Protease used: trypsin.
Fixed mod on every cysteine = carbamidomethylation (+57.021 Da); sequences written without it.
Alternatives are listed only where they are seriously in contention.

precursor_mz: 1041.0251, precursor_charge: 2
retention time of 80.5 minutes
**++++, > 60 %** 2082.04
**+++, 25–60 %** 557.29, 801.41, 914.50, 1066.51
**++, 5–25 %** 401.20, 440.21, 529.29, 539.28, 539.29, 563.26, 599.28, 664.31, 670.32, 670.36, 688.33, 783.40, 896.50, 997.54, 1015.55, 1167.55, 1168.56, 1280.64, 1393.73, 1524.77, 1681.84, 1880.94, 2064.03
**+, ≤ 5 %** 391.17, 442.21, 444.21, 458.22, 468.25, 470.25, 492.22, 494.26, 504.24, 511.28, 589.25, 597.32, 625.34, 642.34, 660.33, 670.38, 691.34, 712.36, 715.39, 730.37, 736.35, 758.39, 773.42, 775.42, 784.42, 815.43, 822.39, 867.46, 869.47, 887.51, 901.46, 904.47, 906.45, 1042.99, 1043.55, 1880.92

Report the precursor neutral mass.
The neutral mass is 2080.036 Da, from (m/z − 1.00728) × 2.

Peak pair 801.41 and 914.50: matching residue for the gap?
A residue mass of 113.08, that of leucine or isoleucine (L/I), matches the observed gap of 113.09.

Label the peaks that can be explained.
492.22 [y4] | 563.26 [y5 +A] | 664.31 [y6 +T] | 822.39 [y8 +SA] | 1066.51 [y10 +PF] | 1167.55 [y11 +T] | 1280.64 [y12 +L] | 1393.73 [y13 +L] | 1524.77 [y14 +M] | 1880.94 [y18] | 401.20 [b4] | 458.22 [b5 +G] | 557.29 [b6 +V] | 688.33 [b7 +M] | 801.41 [b8 +L] | 914.50 [b9 +L] | 1015.55 [b10 +T] | 440.21 [b5-H2O] | 539.29 [b6-H2O] | 670.32 [b7-H2O] | 783.40 [b8-H2O] | 896.50 [b9-H2O] | 997.54 [b10-H2O] | 660.33 [a7] | 773.42 [a8]

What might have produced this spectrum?
#1 SLAEGVMLLTPFSATATDEK: 99%

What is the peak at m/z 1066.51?
The ion at m/z 1066.51 is y10, corresponding to the last 10 residues (PFSATATDEK), charge 1+.